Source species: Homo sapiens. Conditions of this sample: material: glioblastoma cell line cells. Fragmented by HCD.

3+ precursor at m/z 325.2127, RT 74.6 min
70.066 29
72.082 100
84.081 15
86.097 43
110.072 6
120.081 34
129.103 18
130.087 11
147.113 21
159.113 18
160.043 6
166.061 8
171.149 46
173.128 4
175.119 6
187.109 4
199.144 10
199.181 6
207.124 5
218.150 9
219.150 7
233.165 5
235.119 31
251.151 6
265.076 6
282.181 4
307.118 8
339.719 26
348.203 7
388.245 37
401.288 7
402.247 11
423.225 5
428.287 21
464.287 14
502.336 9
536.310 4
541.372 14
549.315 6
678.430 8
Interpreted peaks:
mz,ion
147.113,y1 +K
218.150,y2 +A
428.287,y4 +PL
541.372,y5 +L
678.430,y6 +H
339.719,y6++
388.245,y7++ +P
199.144,b2 +VV
129.103,y1-H2O
130.087,y1-NH3
171.149,a2
207.124,internal PH-CO
235.119,internal PH
251.151,internal HL
282.181,internal PLA
348.203,internal PHL
70.066,imm P
72.082,imm V
84.081,imm K-NH3
86.097,imm L/I
110.072,imm H
Putative peptide: VVPHLPLAK
Probability: 99%
PTMs: none
Molecular formula: C47H80N12O10
Theoretical neutral mass: 972.6120 Da
Precursor mass error: +4.3 ppm
Share of listed intensity explained: 74%
Cleavages seen: 6 of 8
Source protein: Zinc finger ZZ-type and EF-hand domain-containing protein 1 (ZZEF1, O43149)
Protein's organism: Homo sapiens
Observed mass: 972.616 Da
Residues whose order the peaks leave open: P6-L7